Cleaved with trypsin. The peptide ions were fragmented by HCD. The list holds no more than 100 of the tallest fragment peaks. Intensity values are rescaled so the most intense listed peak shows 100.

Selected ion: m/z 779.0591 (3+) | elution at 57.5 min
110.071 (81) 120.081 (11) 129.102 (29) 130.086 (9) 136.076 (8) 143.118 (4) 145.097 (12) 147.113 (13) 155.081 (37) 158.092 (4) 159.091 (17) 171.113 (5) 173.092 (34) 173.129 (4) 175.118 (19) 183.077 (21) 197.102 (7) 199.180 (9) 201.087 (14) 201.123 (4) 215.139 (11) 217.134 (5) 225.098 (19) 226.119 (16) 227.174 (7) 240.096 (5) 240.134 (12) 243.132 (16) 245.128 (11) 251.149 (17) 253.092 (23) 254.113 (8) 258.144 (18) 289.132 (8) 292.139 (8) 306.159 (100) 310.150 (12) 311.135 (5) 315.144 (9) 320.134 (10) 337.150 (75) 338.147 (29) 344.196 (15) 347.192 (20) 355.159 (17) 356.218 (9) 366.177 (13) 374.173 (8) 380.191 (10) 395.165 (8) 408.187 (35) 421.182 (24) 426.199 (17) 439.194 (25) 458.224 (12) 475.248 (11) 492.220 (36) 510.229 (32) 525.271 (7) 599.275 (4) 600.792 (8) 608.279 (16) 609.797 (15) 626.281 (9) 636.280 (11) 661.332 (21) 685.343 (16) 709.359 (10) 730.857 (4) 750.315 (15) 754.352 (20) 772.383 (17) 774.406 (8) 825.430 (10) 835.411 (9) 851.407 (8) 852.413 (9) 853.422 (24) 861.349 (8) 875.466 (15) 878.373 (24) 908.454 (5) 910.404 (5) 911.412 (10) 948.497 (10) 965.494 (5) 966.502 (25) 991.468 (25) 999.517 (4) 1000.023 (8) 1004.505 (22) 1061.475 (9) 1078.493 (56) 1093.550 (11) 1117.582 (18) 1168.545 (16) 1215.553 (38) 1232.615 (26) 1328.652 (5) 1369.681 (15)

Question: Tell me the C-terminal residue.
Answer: Lysine, i.e. K.

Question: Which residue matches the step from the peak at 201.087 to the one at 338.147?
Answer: The gap amounts to 137.060; the matching residue is histidine (H) at residue mass 137.059.

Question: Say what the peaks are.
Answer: 147.113 -> y1 | 347.192 -> y3 | 475.248 -> y4 | 661.332 -> y5 | 774.406 -> y6 | 875.466 -> y7 | 1004.505 -> y8 | 1117.582 -> y9 | 1232.615 -> y10 | 1369.681 -> y11 | 685.343 -> y11^2 | 999.517 -> y17^2 | 201.087 -> b2 | 338.147 -> b3 | 439.194 -> b4 | 510.229 -> b5 | 754.352 -> b7 | 853.422 -> b8 | 966.502 -> b9 | 609.797 -> b11^2 | 730.857 -> b13^2 | 129.102 -> y1-H2O | 130.086 -> y1-NH3 | 258.144 -> y2-H2O | 458.224 -> y4-NH3 | 183.077 -> b2-H2O | 320.134 -> b3-H2O | 421.182 -> b4-H2O | 492.220 -> b5-H2O | 835.411 -> b8-H2O | 948.497 -> b9-H2O | 600.792 -> b11-H2O^2 | 772.383 -> b14-H2O^2 | 173.092 -> a2 | 310.150 -> a3 | 825.430 -> a8 | 197.102 -> int. SH-CO | 215.139 -> int. TL | 217.134 -> int. PF-CO | 225.098 -> int. SH | 243.132 -> int. IE | 245.128 -> int. PF | 251.149 -> int. IH | 253.092 -> int. HD | 315.144 -> int. WQ | 344.196 -> int. PFV | 366.177 -> int. IHD | 110.071 -> imm. H | 120.081 -> imm. F | 159.091 -> imm. W | 1000.023 -> y17^2 iso1

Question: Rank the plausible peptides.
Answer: (ac)-ASHTAPFVIHDIETLWQAEK, 99%

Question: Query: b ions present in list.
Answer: b2, b3, b4, b5, b7, b8, b9, b11 and b13.

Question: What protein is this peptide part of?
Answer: Peroxisome proliferator-activated receptor delta (PPARD, Q03181), residues 205 to 224.

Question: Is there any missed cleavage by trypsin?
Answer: Count: 0.

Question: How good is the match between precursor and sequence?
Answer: Calc. m/z 779.0621, error -3.8 ppm.